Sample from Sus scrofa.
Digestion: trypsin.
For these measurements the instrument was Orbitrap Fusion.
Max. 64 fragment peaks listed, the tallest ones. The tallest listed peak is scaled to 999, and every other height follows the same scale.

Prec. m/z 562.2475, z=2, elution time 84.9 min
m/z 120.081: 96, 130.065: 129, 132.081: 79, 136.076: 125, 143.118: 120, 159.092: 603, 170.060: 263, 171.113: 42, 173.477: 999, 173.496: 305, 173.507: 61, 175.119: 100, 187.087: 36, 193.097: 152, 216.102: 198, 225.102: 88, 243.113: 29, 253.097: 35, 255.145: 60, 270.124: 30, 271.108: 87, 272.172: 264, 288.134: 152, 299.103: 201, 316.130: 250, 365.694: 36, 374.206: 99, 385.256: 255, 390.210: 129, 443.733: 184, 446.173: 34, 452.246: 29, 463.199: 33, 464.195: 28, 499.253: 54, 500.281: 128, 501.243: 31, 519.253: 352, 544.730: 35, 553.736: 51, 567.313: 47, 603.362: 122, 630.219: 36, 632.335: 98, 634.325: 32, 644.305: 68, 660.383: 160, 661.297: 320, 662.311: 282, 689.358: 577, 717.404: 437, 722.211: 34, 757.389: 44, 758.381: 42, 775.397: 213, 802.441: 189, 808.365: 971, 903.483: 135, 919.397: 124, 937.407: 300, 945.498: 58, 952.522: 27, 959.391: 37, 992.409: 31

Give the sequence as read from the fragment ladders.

A neutral mass of 1122.480 Da follows from the precursor at m/z 562.2475 with charge 2+.

The y ions, taken from the C-terminus, build up from water plus a proton (19.018):
y1 175.119: +156.101 = R
y2 272.172: +97.053 = P
y3 385.256: +113.084 = L/I
y4 500.281: +115.025 = D
y5 661.297: +161.016 = C(+58.01)
y6 808.365: +147.068 = F
y7 937.407: +129.042 = E
How far from the last y ion to MH+? 186.08 = W

b series, read from the N-terminus, starting from a proton (1.007):
b2 316.130: +315.123 = possibly E + W
b3 463.199: +147.069 = F

The peptide assignment is WEFC[Carboxymethyl]DIPR, for which the calculated mass is 1122.480 Da. Note that the steps do not separate L from I.

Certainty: 0.99
Peak identities: 175.119: y1+ | 272.172: y2+ | 385.256: y3+ | 500.281: y4+ | 661.297: y5+ | 808.365: y6+ | 937.407: y7+ | 316.130: b2+ | 463.199: b3+ | 255.145: y2-NH3+ | 919.397: y7-H2O+ | 288.134: a2+ | 553.736: prec-NH3++ | 120.081: imm. F | 159.092: imm. W